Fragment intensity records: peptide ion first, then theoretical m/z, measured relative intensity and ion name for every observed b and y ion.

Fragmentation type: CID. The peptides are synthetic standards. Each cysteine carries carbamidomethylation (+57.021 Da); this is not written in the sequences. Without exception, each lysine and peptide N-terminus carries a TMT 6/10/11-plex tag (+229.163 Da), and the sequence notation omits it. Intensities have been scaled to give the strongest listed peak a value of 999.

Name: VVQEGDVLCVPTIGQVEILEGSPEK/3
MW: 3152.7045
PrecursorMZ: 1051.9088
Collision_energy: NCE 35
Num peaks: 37
376.276 160 y1+
428.307 20 b2+
505.318 30 y2+
556.366 20 b3+
602.371 849 y3+
685.408 30 b4+
689.403 310 y4+
729.406 40 y11++
742.430 40 b5+
746.425 589 y5+
757.917 30 y12++
857.457 180 b6+
875.467 230 y6+
913.509 240 y15++
956.525 300 b7+
963.043 290 y16++
988.551 170 y7+
1069.609 200 b8+
1099.601 30 y18++
1101.635 50 y8+
1206.648 90 y20++
1229.640 180 b9+
1230.678 170 y9+
1235.159 10 y21++
1328.708 999 b10+
1329.746 559 y10+
1425.761 70 b11+
1457.805 10 y11+
1514.826 60 y12+
1526.809 50 b12+
1639.893 320 b13+
1696.914 20 b14+
1728.958 10 y14+
1824.973 20 b15+
1826.011 30 y15+
1924.041 20 b16+
1925.079 20 y16+

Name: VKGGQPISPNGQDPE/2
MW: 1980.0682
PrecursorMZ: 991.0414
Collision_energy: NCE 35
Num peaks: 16
569.871 30 b7++
613.387 30 b8++
686.497 20 b2+
718.935 30 b10++
747.446 20 b11++
756.316 70 y7+
800.539 10 b4+
811.475 110 b12++
843.348 70 y8+
868.988 999 b13++
917.515 20 b14++
928.598 160 b5+
956.432 20 y9+
1053.485 50 y10+
1138.735 150 b7+
1225.767 130 b8+

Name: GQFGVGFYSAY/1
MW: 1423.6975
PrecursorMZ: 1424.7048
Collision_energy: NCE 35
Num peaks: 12
415.250 60 b2+
562.319 190 b3+
619.340 350 b4+
718.409 509 b5+
775.430 370 b6+
863.393 10 y8+
922.498 729 b7+
1010.462 30 y9+
1085.562 829 b8+
1138.520 10 y10+
1172.594 769 b9+
1243.631 999 b10+

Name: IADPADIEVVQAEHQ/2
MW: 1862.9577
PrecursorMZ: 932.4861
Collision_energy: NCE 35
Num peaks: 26
284.135 50 y2+
343.254 70 b1+
413.178 30 y3+
414.291 70 b2+
484.215 60 y4+
529.318 999 b3+
612.274 50 y5+
626.371 70 b4+
697.408 60 b5+
711.342 110 y6+
810.410 80 y7+
812.435 539 b6+
859.452 410 b14++
939.453 10 y8+
1052.537 280 y9+
1054.562 250 b8+
1153.630 280 b9+
1167.564 30 y10+
1238.601 10 y11+
1252.699 330 b10+
1335.654 969 y12+
1380.757 170 b11+
1450.681 40 y13+
1451.794 150 b12+
1521.718 70 y14+
1580.837 420 b13+

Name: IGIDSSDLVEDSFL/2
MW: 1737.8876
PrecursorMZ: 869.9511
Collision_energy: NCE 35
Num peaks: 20
279.170 50 y2+
343.254 150 b1+
481.229 50 y4+
513.360 100 b3+
610.272 300 y5+
628.387 150 b4+
709.340 200 y6+
715.419 150 b5+
802.451 350 b6+
822.424 250 y7+
917.478 200 b7+
937.451 100 y8+
1030.562 400 b8+
1111.515 150 y10+
1129.630 999 b9+
1226.542 100 y11+
1258.673 150 b10+
1373.700 50 b11+
1396.648 150 y13+
1460.732 150 b12+

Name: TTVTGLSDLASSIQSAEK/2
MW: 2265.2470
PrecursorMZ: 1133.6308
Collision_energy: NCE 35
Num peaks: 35
331.218 30 b1+
376.276 130 y1+
432.266 90 b2+
505.318 160 y2+
531.334 190 b3+
576.355 150 y3+
631.861 50 y10++
632.382 170 b4+
663.387 280 y4+
689.403 300 b5+
791.446 180 y5+
802.487 390 b6+
889.519 180 b7+
904.530 230 y6+
991.562 260 y7+
1004.546 999 b8+
1078.594 480 y8+
1117.630 250 b9+
1149.631 280 y9+
1188.667 390 b10+
1262.715 749 y10+
1275.699 140 b11+
1362.731 60 b12+
1377.742 180 y11+
1464.774 430 y12+
1475.815 70 b13+
1577.858 100 y13+
1603.874 150 b14+
1634.880 210 y14+
1690.906 50 b15+
1735.927 180 y15+
1761.943 30 b16+
1834.996 30 y16+
1890.986 100 b17+
1936.044 50 y17+

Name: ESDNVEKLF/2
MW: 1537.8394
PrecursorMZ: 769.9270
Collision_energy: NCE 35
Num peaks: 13
359.213 70 b1+
446.245 30 b2+
561.272 290 b3+
630.845 360 b7++
636.428 210 y3+
675.315 60 b4+
687.387 999 b8++
774.383 30 b5+
864.539 30 y5+
903.426 110 b6+
978.582 260 y6+
1093.609 30 y7+
1180.641 80 y8+

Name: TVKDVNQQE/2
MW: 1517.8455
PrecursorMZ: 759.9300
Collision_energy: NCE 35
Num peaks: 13
430.286 70 b2+
501.323 999 b5++
518.221 30 y4+
558.345 160 b6++
617.289 10 y5+
622.374 390 b7++
686.403 420 b8++
732.316 30 y6+
787.544 10 b3+
1001.640 180 b5+
1089.574 70 y7+
1115.682 40 b6+
1243.741 30 b7+

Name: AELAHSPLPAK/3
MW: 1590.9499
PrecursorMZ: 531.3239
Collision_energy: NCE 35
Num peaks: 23
272.686 88 y3++
329.228 11 y4++
376.219 4 b5++
376.276 145 y1+
377.755 42 y5++
419.735 258 b6++
421.271 46 y6++
430.250 11 b2+
447.313 21 y2+
468.261 49 b7++
524.803 4 b8++
525.319 999 y8++
543.334 32 b3+
544.366 353 y3+
573.329 11 b9++
581.861 4 y9++
608.848 11 b10++
614.371 53 b4+
657.450 21 y4+
751.430 49 b5+
754.502 155 y5+
838.462 88 b6+
841.534 25 y6+

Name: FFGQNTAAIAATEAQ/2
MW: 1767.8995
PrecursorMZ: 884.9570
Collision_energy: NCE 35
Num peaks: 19
347.156 21 y3+
448.204 85 y4+
519.241 106 y5+
524.307 43 b2+
590.278 659 y6+
703.362 999 y7+
709.387 21 b4+
774.399 128 y8+
823.430 43 b5+
845.436 43 y9+
924.478 43 b6+
995.515 191 b7+
1066.552 276 b8+
1179.636 680 b9+
1245.607 21 y13+
1250.673 255 b10+
1321.710 255 b11+
1422.758 85 b12+
1551.800 85 b13+